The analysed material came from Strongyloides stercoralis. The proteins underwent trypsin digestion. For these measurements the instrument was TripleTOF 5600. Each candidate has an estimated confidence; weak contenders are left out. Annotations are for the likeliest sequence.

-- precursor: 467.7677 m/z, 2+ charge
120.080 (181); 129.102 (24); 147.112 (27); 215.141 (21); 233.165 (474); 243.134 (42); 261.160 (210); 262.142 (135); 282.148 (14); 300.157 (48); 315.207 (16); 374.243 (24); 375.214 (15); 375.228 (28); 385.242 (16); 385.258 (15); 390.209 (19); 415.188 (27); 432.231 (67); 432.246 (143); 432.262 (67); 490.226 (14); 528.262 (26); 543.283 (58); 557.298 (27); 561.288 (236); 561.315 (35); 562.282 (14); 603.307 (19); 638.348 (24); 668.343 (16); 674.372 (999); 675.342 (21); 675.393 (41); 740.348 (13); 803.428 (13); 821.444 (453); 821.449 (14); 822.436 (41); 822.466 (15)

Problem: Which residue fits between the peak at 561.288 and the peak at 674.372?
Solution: Gap 113.084: leucine or isoleucine (L/I), residue mass 113.084.

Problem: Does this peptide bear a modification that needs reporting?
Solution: None to report.

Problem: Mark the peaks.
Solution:
147.112  y1
262.142  y2
375.228  y3
432.246  y4
561.288  y5
674.372  y6
821.444  y7
261.160  b2
374.243  b3
129.102  y1-H2O
543.283  y5-H2O
803.428  y7-H2O
233.165  a2
215.141  internal-LE-CO
243.134  internal-LE
300.157  internal-LEG
120.080  F immonium

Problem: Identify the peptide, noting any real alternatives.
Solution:
- LFLEGLDK - 0.99

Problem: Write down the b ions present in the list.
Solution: b2 and b3.